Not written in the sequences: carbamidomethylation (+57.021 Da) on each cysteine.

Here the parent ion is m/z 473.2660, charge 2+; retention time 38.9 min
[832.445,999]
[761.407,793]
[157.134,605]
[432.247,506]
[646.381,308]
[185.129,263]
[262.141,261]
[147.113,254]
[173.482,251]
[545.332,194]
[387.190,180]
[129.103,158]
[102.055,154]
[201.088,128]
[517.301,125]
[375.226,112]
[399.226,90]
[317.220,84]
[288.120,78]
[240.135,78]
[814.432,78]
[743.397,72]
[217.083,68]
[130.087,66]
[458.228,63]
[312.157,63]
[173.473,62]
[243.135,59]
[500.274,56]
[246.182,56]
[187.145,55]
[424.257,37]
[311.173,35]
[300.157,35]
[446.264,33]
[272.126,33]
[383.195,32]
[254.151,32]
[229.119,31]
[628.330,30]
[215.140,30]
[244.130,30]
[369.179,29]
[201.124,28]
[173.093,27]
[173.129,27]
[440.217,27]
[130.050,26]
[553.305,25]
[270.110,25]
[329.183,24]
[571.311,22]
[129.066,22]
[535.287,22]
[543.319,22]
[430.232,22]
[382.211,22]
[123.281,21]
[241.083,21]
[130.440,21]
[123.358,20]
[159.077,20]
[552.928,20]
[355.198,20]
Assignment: IADTLGLDK 99%
Mods: none; Formula: C41H72N10O15; Calculated monoisotopic mass: 944.5179 Da; Precursor mass error: -0.4 ppm; Intensity explained: 75%; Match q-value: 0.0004; Protein match: Large ribosomal subunit protein uL4 (rplD, Q72CH9); Residues: 142-150; Organism: Nitratidesulfovibrio vulgaris; Precursor neutral mass: 944.517 Da
Annotated peaks: y1-H2O 129.103, y1-NH3 130.087, y1 147.113, a2 157.134, b2 185.129, int. TL-CO 187.145, int. LD-CO 201.124, int. TL 215.140, int. DT 217.083, int. LD 229.119, y2-H2O 244.130, y2 262.141, int. ADT-H2O 270.110, int. ADT 288.120, b3 300.157, y3 375.226, b4-H2O 383.195, int. DTLG 387.190, int. LGLD 399.226, y4 432.247, a6 543.319, y5 545.332, b6-H2O 553.305, b6 571.311, y6 646.381, y7-H2O 743.397, y7 761.407, y8-H2O 814.432, y8 832.445

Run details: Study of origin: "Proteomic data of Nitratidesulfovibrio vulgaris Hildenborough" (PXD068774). Sampled organism(s): Nitratidesulfovibrio vulgaris str. Hildenborough. Sample conditions: strain: Hildenborough DSM 644; material: whole cell pellet; treatment: no sulfamethoxazole; dose: 0 µM; medium: hydrogen, acetate, sulfate; time: day 31, late stationary phase; extract: tryptic digest of crude extract. The proteins had been digested by trypsin. Instrument: Orbitrap Fusion; fragmentation: HCD.